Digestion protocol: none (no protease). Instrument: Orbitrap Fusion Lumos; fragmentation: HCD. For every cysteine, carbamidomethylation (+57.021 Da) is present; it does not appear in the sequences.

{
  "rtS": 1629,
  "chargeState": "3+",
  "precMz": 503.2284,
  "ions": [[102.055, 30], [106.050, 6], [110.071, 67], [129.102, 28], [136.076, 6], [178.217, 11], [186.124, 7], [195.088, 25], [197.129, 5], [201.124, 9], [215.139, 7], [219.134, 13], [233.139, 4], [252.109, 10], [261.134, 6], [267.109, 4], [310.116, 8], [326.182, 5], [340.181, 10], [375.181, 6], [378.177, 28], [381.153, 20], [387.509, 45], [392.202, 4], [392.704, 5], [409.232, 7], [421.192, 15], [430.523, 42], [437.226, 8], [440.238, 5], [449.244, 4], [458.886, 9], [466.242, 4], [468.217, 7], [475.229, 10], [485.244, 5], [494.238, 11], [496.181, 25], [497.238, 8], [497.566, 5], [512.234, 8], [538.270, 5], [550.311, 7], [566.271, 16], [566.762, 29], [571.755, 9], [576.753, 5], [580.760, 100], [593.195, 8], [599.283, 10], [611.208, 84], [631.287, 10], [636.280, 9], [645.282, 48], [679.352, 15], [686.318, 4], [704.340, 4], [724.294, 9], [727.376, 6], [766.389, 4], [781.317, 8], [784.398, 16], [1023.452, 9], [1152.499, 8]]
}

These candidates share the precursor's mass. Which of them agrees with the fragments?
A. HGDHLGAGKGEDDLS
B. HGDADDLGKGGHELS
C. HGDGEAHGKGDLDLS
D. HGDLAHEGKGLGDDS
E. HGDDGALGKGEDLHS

HGDADDLGKGGHELS, listed as B. Totals of matched b and y ions: 6 for A, 18 for B, 7 for C, 5 for D and 5 for E.

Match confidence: 90%
Labelled peaks: 102.055 is E immonium, 106.050 is y1, 110.071 is H immonium, 186.124 is int. GK, 195.088 is b2, 201.124 is y2-H2O, 219.134 is y2, 252.109 is int. GGH, 267.109 is int. HE, 310.116 is b3, 381.153 is b4, 392.704 is y8 2+, 440.238 is y9-H2O 2+, 449.244 is y9 2+, 496.181 is b5, 512.234 is b11 2+, 571.755 is b12-H2O 2+, 580.760 is b12 2+, 593.195 is b6-H2O, 599.283 is y6, 611.208 is b6, 636.280 is b13-H2O 2+, 645.282 is b13 2+, 724.294 is b7, 727.376 is y7, 766.389 is y8-H2O, 781.317 is b8, 784.398 is y8, 1023.452 is b11